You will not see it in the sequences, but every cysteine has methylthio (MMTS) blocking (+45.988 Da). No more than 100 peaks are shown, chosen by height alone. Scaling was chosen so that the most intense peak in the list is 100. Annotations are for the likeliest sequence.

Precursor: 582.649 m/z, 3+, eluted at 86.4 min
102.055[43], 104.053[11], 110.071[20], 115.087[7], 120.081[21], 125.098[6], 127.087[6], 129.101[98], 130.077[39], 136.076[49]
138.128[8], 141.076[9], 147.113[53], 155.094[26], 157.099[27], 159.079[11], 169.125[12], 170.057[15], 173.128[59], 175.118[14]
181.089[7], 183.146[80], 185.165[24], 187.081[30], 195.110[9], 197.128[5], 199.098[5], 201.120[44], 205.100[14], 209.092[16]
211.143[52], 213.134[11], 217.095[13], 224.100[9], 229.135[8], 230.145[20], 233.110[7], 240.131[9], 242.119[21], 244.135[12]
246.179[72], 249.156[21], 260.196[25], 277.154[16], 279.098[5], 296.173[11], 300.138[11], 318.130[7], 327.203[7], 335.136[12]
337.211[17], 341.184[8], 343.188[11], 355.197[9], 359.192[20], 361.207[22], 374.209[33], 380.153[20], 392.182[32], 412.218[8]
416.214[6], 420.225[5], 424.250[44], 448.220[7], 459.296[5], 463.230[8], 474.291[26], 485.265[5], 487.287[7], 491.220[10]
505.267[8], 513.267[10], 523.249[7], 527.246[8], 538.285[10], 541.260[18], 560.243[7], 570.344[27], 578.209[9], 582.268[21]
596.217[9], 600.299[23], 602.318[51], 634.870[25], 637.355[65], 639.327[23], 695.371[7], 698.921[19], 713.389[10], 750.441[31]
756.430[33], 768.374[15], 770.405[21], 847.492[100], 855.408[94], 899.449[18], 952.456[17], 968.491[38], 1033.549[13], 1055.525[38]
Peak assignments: y1 +K = 147.11, y2 +V = 246.18, y3 +D = 361.21, y4 +L = 474.29, y5 +Y = 637.36, y6 +L = 750.44, y7 +P = 847.49, y7^2 = 424.25, y9 +GE = 1033.55, b3 +TKE = 359.19, b5 +PG = 513.27, b6 +S = 600.30, b7 +L = 713.39, b8 +G = 770.41, b9 +E = 899.45, y1-H2O = 129.10, y4-NH3^2 = 229.14, b3-H2O = 341.18, b7-H2O = 695.37, int(KEP) = 355.20, int(PLY) = 374.21, int(YLD) = 392.18, int(KEPG) = 412.22, int(LYLD) = 505.27, int(PGSLGE) = 541.26, int(PLYLD) = 602.32, immonium E = 102.06, immonium Y = 136.08
Proposed peptides:
* TKEPGSLGEPLYLDVK | uncertain
* TKEPGSLGEPLYIDVK | uncertain
The I/L forms fit the peaks equally well.
Precursor neutral mass: 1744.925 Da

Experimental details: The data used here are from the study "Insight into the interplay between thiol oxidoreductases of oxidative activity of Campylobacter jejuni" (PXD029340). Sample from Campylobacter jejuni subsp. jejuni 81116. Sample details: strain: 81116; genome: CP000814; material: cells; extract: periplasmic proteins (osmotic shock, TCA precipitation); medium: BHI with 5% fetal bovine serum; time: 16-18 h; setting: microaerobic, 37 °C. The digestion used trypsin. Spectra were acquired on Q Exactive.